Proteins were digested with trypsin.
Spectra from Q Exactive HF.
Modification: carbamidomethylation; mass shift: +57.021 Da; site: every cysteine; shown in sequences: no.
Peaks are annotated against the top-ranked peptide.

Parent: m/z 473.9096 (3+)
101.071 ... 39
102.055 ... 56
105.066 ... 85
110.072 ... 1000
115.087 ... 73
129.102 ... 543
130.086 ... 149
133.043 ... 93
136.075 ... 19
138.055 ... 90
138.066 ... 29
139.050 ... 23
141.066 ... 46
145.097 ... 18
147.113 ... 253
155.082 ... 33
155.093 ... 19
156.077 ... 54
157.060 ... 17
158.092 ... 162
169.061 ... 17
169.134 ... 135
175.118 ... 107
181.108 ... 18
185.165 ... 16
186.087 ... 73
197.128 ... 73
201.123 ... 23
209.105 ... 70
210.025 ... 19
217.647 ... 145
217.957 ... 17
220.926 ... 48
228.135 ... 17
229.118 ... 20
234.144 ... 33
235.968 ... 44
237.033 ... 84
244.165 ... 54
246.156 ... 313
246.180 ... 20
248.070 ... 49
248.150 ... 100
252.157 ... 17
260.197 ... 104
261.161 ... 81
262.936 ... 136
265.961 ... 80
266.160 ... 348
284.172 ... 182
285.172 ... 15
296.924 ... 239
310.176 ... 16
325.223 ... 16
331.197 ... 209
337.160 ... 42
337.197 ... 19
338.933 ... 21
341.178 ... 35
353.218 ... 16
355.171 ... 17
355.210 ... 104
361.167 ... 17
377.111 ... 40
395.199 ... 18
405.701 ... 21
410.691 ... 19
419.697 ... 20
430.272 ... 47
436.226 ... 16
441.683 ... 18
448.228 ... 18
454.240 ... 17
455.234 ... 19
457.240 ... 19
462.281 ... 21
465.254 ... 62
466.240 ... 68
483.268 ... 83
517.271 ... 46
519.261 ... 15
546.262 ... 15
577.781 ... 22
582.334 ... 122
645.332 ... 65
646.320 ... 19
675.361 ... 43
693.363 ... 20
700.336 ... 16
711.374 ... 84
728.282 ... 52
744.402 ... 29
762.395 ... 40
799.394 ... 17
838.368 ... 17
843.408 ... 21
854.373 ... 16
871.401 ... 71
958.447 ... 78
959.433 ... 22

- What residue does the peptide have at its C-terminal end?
  Lysine (K)

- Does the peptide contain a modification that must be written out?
  No, there is none to report.

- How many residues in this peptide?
  It contains 12 residues.

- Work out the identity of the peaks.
  * 147.113 = y1
* 284.172 = y2
* 355.210 = y3
* 483.268 = y4
* 582.334 = y5
* 711.374 = y6
* 871.401 = y7
* 958.447 = y8
* 577.781 = y10++
* 266.160 = b2
* 462.281 = b4
* 355.171 = b6++
* 419.697 = b7++
* 129.102 = y1-H2O
* 130.086 = y1-NH3
* 337.197 = y3-H2O
* 465.254 = y4-H2O
* 466.240 = y4-NH3
* 693.363 = y6-H2O
* 854.373 = y7-NH3
* 248.150 = b2-H2O
* 410.691 = b7-H2O++
* 325.223 = internal KPV
* 337.160 = internal QAH
* 377.111 = internal SCE
* 436.226 = internal VQAH
* 101.071 = immonium Q
* 102.055 = immonium E
* 110.072 = immonium H
* 133.043 = immonium C(cam)

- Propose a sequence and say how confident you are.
  - HKPVSCEVQAHK 0.99